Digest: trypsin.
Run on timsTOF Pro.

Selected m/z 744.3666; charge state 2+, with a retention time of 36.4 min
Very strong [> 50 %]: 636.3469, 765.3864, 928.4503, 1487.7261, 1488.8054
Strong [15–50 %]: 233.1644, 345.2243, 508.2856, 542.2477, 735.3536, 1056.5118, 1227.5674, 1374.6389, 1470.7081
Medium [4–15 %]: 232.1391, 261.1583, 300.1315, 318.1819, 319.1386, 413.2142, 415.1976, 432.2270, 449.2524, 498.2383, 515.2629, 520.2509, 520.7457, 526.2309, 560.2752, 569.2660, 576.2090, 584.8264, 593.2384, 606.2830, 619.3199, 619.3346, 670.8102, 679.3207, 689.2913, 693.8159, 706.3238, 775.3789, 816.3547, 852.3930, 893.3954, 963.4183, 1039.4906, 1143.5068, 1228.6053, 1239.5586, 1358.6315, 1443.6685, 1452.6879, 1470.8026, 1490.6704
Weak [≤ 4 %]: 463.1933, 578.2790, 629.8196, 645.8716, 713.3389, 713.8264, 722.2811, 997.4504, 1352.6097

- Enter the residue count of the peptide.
  The peptide has 12 residues.

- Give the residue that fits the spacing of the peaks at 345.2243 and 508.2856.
  The gap comes to 163.0613. The residue that fits is tyrosine (Y), residue mass 163.0633.

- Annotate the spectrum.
  m/z 232.1391: y2 +GR
m/z 345.2243: y3 +L
m/z 508.2856: y4 +Y
m/z 636.3469: y5 +Q
m/z 765.3864: y6 +E
m/z 928.4503: y7 +Y
m/z 1056.5118: y8 +Q
m/z 1227.5674: y10 +GN
m/z 1374.6389: y11 +F
m/z 261.1583: b2 +LF
m/z 318.1819: b3 +G
m/z 432.2270: b4 +N
m/z 560.2752: b5 +Q
m/z 852.3930: b7 +YE
m/z 1143.5068: b9 +QY
m/z 619.3199: y5-NH3
m/z 1039.4906: y8-NH3
m/z 520.2509: y8-NH3^2
m/z 679.3207: y11-NH3^2
m/z 415.1976: b4-NH3
m/z 706.3238: b6-NH3
m/z 963.4183: b8-NH3
m/z 1239.5586: b10-NH3
m/z 233.1644: a2
m/z 735.3536: precursor-H2O^2
m/z 1487.7261: precursor
m/z 300.1315: internal GNQ
m/z 319.1386: internal FGN
m/z 463.1933: internal GNQY

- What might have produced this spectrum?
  {"LFGNQYEQYLGR": "99%"}

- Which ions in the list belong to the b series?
  b2, b3, b4, b5, b7 and b9.

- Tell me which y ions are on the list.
  y2, y3, y4, y5, y6, y7, y8, y10 and y11.

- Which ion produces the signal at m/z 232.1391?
  The peak at m/z 232.1391 belongs to y2, i.e. the last 2 residues (GR), charge 1+.